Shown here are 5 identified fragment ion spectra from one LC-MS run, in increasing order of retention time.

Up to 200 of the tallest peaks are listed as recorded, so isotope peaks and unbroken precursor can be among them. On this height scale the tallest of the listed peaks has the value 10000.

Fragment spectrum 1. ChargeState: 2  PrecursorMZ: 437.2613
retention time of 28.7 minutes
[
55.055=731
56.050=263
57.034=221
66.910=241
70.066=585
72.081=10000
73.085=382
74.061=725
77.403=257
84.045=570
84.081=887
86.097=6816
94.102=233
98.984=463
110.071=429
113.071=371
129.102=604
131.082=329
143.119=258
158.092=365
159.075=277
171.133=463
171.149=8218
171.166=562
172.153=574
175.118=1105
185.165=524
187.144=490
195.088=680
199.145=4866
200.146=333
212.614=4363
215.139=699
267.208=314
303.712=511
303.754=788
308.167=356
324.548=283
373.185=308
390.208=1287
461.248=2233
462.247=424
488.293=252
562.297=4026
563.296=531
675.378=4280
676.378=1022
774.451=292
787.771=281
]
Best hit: VVITAGGTR - 0.99
Intensity explained: 76%
Bonds covered: 6 of 8
Taxon: Fructobacillus tropaeoli
Stretches of unproven order: G6-T8
Ions assigned: 175.118: y1; 390.208: y4; 461.248: y5; 562.297: y6; 675.378: y7; 774.451: y8; 199.145: b2; 158.092: y1-17; 373.185: y4-17; 171.149: a2; 131.082: internal-GT-28; 159.075: internal-GT; 187.144: internal-IT-28; 215.139: internal-IT; 72.081: imm(V); 74.061: imm(T); 86.097: imm(L/I); 73.085: imm(V) M+1; 172.153: a2 M+1; 200.146: b2 M+1; 462.247: y5 M+1; 563.296: y6 M+1; 676.378: y7 M+1

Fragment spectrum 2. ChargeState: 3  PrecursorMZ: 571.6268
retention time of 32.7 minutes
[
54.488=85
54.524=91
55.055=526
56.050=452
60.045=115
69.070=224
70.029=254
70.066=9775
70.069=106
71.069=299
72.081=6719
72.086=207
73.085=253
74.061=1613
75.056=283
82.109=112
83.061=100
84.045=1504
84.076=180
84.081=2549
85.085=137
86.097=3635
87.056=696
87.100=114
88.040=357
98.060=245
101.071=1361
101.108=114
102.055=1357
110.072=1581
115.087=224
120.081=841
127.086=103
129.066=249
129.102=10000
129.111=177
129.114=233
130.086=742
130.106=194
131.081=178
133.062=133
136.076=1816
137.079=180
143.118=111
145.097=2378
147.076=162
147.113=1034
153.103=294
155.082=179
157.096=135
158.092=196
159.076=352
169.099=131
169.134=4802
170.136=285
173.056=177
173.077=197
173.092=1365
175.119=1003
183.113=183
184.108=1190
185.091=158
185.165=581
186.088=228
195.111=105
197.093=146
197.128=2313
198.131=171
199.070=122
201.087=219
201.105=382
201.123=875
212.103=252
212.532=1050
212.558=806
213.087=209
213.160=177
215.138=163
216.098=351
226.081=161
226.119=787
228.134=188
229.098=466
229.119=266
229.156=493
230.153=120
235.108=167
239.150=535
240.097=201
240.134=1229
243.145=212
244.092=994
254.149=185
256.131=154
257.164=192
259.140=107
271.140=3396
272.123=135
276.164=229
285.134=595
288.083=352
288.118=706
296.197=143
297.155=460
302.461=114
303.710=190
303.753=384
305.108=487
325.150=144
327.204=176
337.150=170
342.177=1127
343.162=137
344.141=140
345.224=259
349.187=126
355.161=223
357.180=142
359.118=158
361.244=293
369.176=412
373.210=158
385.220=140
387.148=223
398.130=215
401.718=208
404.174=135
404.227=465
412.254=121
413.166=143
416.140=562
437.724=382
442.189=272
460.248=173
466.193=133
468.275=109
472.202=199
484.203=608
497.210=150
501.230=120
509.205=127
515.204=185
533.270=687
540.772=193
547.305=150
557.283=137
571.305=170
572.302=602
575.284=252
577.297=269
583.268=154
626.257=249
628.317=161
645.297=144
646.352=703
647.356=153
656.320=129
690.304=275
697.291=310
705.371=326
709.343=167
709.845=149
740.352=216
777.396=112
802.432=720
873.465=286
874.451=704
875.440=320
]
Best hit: VPVGDDQKPMIEQTR - 0.99
Intensity explained: 45%
Bonds covered: 10 of 14
Stretches of unproven order: V1-P2, G4-D6, Q7-K8
Ions assigned: 175.119: y1; 276.164: y2; 404.227: y3; 533.270: y4; 646.352: y5; 777.396: y6; 874.451: y7; 437.724: y7^2; 709.343: y12^2; 197.128: b2; 296.197: b3; 583.268: b6; 158.092: y1-17; 259.140: y2-17; 557.283: y9-17^2; 169.134: a2; 254.149: internal-PVG; 272.123: internal-VGD; 288.083: internal-GDD; 359.118: internal-DDQ; 369.176: internal-PVGD; 387.148: internal-VGDD; 416.140: internal-GDDQ; 484.203: internal-PVGDD; 70.066: imm(P); 72.081: imm(V); 74.061: imm(T); 84.045: imm(E-18); 84.081: imm(K-17); 86.097: imm(L/I); 88.040: imm(D); 101.071: imm(Q); 101.108: imm(K); 102.055: imm(E); 129.114: imm(R); 71.069: imm(P) M+1; 73.085: imm(V) M+1; 85.085: imm(K-17) M+1; 87.100: imm(L/I) M+1; 170.136: a2 M+1; 198.131: b2 M+1; 647.356: y5 M+1; 709.845: y12^2 M+1
Apparently also in the isolation window: HFPDEAAEQDDDAVR, charge 3, m/z 572.25; its peaks: 285.134: b2; 345.224: y3; 460.248: y4; 626.257: b5; 690.304: y6; 697.291: b6

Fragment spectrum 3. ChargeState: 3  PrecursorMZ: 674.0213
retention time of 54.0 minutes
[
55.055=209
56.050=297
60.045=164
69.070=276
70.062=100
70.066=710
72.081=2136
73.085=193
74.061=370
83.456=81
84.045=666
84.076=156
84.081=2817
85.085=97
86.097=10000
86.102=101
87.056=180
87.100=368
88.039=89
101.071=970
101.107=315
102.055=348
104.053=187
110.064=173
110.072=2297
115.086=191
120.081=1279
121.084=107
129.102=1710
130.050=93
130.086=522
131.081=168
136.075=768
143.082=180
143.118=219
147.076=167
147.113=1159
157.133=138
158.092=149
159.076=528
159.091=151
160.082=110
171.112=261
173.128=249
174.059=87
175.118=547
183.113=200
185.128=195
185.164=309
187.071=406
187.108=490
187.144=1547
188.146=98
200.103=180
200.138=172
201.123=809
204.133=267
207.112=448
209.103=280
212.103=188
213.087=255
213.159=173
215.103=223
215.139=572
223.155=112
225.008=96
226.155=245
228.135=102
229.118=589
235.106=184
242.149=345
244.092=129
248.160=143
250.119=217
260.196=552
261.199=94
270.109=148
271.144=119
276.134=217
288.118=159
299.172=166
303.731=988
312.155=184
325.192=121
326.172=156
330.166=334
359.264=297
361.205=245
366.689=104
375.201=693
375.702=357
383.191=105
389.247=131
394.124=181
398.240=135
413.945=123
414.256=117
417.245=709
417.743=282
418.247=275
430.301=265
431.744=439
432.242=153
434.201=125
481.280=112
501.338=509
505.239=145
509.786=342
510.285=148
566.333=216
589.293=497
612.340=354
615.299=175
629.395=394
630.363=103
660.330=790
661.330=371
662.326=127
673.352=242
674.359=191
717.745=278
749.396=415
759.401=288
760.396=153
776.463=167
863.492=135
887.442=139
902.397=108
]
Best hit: GETIKEEDLAASFQAAVIK - 0.90
Intensity explained: 50%
Bonds covered: 11 of 18
Stretches of unproven order: G1-E2, I4-D8, L9-A11
Ions assigned: 147.113: y1; 74.061: y1^2; 260.196: y2; 359.264: y3; 430.301: y4; 501.338: y5; 629.395: y6; 776.463: y7; 863.492: y8; 187.071: b2; 288.118: b3; 902.397: b8; 129.102: y1-18; 130.086: y1-17; 270.109: b3-18; 383.191: b4-18; 159.076: a2; 242.149: internal-AAV; 434.201: internal-ASFQ; 60.045: imm(S); 72.081: imm(V); 84.045: imm(E-18); 84.081: imm(K-17); 86.097: imm(L/I); 88.039: imm(D); 101.071: imm(Q); 101.107: imm(K); 102.055: imm(E); 120.081: imm(F); 73.085: imm(V) M+1; 85.085: imm(K-17) M+1; 87.100: imm(L/I) M+1; 121.084: imm(F) M+1; 261.199: y2 M+1

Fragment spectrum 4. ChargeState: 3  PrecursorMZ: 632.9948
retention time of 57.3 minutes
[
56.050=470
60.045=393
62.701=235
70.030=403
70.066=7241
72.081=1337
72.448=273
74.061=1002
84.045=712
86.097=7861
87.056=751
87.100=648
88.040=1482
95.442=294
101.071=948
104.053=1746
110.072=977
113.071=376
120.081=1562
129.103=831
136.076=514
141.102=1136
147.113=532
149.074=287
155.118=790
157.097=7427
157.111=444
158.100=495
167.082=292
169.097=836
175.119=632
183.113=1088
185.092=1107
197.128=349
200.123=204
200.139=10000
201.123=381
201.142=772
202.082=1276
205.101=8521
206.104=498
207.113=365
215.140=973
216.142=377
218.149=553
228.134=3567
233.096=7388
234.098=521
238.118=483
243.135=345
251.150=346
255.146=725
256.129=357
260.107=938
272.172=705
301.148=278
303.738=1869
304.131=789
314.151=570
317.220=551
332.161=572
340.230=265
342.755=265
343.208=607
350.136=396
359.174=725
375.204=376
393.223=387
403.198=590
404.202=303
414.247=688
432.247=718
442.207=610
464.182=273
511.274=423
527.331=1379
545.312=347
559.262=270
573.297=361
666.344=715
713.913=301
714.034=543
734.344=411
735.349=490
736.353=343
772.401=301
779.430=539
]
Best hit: TMAPSFAGIHLEDIAAPR - 0.90
Intensity explained: 61%
Bonds covered: 8 of 17
Stretches of unproven order: T1-M2, P4-I9, H10-D13
Ions assigned: 175.119: y1; 272.172: y2; 343.208: y3; 414.247: y4; 527.331: y5; 511.274: y9^2; 233.096: b2; 304.131: b3; 255.146: y2-17; 74.061: a1; 205.101: a2; 141.102: internal-AP-28; 157.097: internal-PS-28; 167.082: internal-PS-18; 169.097: internal-AP; 185.092: internal-PS; 215.140: internal-LE-28; 238.118: internal-APS-18; 243.135: internal-LE; 251.150: internal-IH; 256.129: internal-APS; 314.151: internal-PSF-18; 332.161: internal-PSF; 403.198: internal-APSF; 60.045: imm(S); 70.066: imm(P); 84.045: imm(E-18); 86.097: imm(L/I); 88.040: imm(D); 104.053: imm(M); 110.072: imm(H); 120.081: imm(F); 87.100: imm(L/I) M+1; 158.100: internal-PS-28 M+1; 206.104: a2 M+1; 216.142: internal-LE-28 M+1; 234.098: b2 M+1; 404.202: internal-APSF M+1

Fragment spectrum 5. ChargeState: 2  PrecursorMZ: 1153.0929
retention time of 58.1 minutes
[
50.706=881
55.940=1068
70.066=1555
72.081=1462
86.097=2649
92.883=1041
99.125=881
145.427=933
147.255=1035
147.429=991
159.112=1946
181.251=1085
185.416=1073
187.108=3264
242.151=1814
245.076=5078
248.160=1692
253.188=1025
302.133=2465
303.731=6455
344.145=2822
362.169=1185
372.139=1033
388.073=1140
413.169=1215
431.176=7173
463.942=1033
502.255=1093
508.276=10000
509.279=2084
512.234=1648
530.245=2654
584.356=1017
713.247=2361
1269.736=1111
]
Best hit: SVDEVLQQSDFVTVHIPYTK - 0.90
Intensity explained: 67%
Bonds covered: 6 of 19
Stretches of unproven order: S1-V2, L6-I16, P17-Y18, T19-K20
Ions assigned: 248.160: y2; 508.276: y4; 187.108: b2; 302.133: b3; 431.176: b4; 530.245: b5; 413.169: b4-18; 512.234: b5-18; 159.112: a2; 242.151: internal-LQ; 245.076: internal-DE; 344.145: internal-VDE; 362.169: internal-DFV; 70.066: imm(P); 72.081: imm(V); 86.097: imm(L/I); 509.279: y4 M+1

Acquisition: The sample analysed here came from Fructobacillus tropaeoli. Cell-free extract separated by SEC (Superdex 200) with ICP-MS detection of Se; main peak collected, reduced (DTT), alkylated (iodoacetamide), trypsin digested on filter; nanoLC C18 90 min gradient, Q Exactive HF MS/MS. Sample details: strain: CRL 2034; material: cell-free extract; medium: MRSf; time: 24 h growth; extract: size-exclusion chromatography selenium peak fraction, trypsin digest. For digestion, trypsin was used. Instrument used: Q Exactive HF. Fragmentation used: HCD.